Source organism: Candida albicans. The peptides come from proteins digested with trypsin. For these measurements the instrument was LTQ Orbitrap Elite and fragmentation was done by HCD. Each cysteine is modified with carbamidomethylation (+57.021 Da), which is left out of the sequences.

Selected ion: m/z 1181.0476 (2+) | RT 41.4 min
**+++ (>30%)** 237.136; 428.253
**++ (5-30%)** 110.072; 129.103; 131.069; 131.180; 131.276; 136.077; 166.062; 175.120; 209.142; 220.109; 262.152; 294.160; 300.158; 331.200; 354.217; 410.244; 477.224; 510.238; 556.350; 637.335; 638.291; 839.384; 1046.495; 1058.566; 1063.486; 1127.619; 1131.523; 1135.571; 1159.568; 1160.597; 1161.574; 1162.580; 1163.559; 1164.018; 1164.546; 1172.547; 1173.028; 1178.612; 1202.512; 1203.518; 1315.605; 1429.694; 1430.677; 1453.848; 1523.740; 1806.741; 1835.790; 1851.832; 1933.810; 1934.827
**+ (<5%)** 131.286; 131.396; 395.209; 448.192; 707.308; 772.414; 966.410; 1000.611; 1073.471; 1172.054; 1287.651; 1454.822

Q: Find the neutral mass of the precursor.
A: It is 2360.081 Da, since (m/z − 1.00728) × 2 gives that value.

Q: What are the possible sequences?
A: VHGTDQSNSFEINCTDKPPSK
Reliability: almost certain, 99%

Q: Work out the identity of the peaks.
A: 428.253 y4, 237.136 b2, 556.350 y5, 839.384 b8, 1934.827 b17 iso1, 1172.547 precursor-17^2+, 510.238 b5, 1933.810 b17, 129.103 y1-18, 110.072 imm H, 1046.495 y9, 331.200 y3, 1203.518 b11 iso1, 1131.523 y20^2+, 1202.512 b11, 1315.605 b12, 294.160 b3, 410.244 y4-18, 638.291 b6, 1159.568 y10, 209.142 a2, 1851.832 y16, 395.209 b4, 1172.054 precursor-18^2+, 1073.471 b10, 772.414 y7, 707.308 b7-18

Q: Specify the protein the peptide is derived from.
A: Mitochondrial 54S ribosomal protein MRP49 (CAALFM_C702120CA, Q5AH35), residues 105 to 125.

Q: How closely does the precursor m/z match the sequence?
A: The calculated m/z equals 1181.0424; accordingly, the error equals +4.4 ppm.